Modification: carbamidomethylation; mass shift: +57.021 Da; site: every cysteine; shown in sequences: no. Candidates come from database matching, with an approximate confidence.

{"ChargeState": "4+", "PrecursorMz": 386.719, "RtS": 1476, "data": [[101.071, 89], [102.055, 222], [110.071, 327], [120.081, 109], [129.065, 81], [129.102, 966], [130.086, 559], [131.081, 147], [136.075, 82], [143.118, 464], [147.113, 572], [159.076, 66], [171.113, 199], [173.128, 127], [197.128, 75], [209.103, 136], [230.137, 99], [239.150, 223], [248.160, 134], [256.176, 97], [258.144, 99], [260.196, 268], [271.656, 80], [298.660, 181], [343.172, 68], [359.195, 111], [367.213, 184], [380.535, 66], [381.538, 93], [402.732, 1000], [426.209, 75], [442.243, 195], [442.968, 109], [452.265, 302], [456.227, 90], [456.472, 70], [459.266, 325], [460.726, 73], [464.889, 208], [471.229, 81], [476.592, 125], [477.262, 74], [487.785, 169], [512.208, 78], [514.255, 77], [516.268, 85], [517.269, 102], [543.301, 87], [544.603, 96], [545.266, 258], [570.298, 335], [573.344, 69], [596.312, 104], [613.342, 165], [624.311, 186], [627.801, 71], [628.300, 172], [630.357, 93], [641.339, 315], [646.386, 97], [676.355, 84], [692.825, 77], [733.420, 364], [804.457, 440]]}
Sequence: VREGQAVASTRELK 99%
Mods: none
Matched intensity: 67%
Bond coverage: 9 of 13
From protein: EVI5-like protein (EVI5L, Q96CN4)
Measured neutral mass: 1542.847 Da
Residues whose order the peaks leave open: V1-R2, E3-G4, T10-E12
Marked peaks:
imm. Q: 101.071
imm. E: 102.055
b2-NH3²⁺: 120.081
y1-H2O: 129.102
y1-NH3: 130.086
int AS-CO: 131.081
int AV-CO: 143.118
y1: 147.113
int AS: 159.076
int AV: 171.113
b2-NH3: 239.150
b2: 256.176
int VAS: 258.144
y2: 260.196
int REG: 343.172
int VAST: 359.195
y6²⁺: 367.213
y7²⁺: 402.732
b4: 442.243
y8²⁺: 452.265
int REGQ: 471.229
y9²⁺: 487.785
y10-NH3²⁺: 543.301
b5: 570.298
a6: 613.342
b6-NH3: 624.311
b6: 641.339
y5: 646.386
y6: 733.420
y7: 804.457

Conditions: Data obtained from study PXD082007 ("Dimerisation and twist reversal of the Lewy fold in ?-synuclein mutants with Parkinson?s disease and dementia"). Sample from Homo sapiens. Digest: trypsin. Frag. method: HCD.